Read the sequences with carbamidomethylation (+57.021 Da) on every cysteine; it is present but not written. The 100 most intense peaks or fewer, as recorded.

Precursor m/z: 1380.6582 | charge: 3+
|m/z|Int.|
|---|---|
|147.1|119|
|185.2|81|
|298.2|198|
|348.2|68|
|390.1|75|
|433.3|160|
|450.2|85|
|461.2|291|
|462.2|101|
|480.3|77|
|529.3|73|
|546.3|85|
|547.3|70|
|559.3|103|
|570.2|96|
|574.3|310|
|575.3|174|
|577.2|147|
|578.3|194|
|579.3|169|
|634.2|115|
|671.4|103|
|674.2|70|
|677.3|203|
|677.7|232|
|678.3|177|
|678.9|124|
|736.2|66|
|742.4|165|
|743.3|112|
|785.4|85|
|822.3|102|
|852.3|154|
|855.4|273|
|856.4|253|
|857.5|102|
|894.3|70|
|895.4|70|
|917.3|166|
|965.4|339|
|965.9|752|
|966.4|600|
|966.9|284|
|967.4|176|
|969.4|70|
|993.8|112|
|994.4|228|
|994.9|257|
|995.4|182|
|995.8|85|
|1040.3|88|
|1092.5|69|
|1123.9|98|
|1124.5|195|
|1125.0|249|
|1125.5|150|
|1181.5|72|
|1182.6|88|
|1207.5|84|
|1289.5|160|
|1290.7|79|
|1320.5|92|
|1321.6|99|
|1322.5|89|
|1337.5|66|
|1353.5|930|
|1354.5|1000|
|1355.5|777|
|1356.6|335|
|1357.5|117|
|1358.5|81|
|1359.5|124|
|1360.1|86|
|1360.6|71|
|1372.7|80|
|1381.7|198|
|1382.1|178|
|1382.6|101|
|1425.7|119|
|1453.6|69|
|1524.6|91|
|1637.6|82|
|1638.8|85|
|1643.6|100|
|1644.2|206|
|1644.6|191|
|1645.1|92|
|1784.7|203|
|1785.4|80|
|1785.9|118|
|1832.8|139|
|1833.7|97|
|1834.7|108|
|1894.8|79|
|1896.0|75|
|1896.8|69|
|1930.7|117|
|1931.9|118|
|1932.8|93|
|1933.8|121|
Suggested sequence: ALLYLPIAPEVEDPEENPYGPPPDAVPSSLM(+15.99)DEGASSEK (near certain)
PTMs: oxidation on M31 | Precursor error: +1.7 ppm | Backbone bonds with an ion: 17 of 38 | From protein: Retinoblastoma-binding protein 5 (Rbbp5, Q8BX09) | Location: 398-436 | Taxon: Mus musculus | Precursor neutral mass: 4138.953 Da | Residues the ladder does not order: A1-L2, I7-A8, P9-E16, P18-Y19, P22-V26, P27-L30, D32-E33, G34-A35, S36-E38
Assigned peaks: 147.1: y1, 185.2: b2, 298.2: b3, 433.3: a4, 450.2: y4, 461.2: b4, 462.2: b4 M+1, 546.3: a5, 574.3: b5, 578.3: y6, 671.4: b6, 677.3: y13(2+), 822.3: y8, 855.4: b8, 965.9: y19(2+), 969.4: y9, 994.4: y20(2+), 1123.9: y22(2+), 1181.5: y23(2+), 1353.5: y13, 1643.6: y31(2+), 1832.8: y18, 1833.7: y18 M+1

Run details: The sample was obtained from Mus musculus. Peptides were produced with trypsin as the protease. The peptide ions were fragmented by HCD; the mass spectrometer was Orbitrap Fusion Lumos. Fragments were measured at unit resolution, so match them within 0.5 m/z.